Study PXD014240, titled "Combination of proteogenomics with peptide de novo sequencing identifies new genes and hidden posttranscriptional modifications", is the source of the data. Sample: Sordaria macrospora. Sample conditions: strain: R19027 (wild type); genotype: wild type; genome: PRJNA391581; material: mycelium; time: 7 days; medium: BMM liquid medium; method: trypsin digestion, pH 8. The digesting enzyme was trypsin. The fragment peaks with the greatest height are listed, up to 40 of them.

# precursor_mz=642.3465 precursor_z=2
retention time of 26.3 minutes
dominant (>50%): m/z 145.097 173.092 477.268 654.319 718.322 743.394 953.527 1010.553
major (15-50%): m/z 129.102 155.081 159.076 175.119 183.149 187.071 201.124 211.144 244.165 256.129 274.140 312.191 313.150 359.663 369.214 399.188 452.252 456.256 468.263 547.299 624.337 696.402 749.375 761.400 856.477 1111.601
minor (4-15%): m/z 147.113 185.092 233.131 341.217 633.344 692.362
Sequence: TATGPLTPEATPK (confidence 0.99)
PTMs: none
Chemical formula: C56H94N14O20
Theoretical neutral mass: 1282.6769 Da
From protein: glucosamine-6-phosphate deaminase (SMACR_03835, A0A8S8ZHP8)
Protein positions: 283-295
Precursor neutral mass: 1282.678 Da
Order not fixed by the main ion series: T1-A2, T7-T11
Annotation:
743.394  y7
953.527  y9
173.092  b2
1010.553  y10
145.097  a2
477.268  y9^2
244.165  y2
1111.601  y11
856.477  y8
468.263  y9-H2O^2
313.150  b4-H2O
129.102  y1-H2O
624.337  b7-H2O
547.299  y11-H2O^2
256.129  b3-H2O
183.149  internal PL-CO
211.144  internal PL
312.191  internal PLT
155.081  b2-H2O
399.188  internal TPEA
369.214  internal TGPL
274.140  b3
159.076  internal TG
633.344  parent-H2O^2
147.113  y1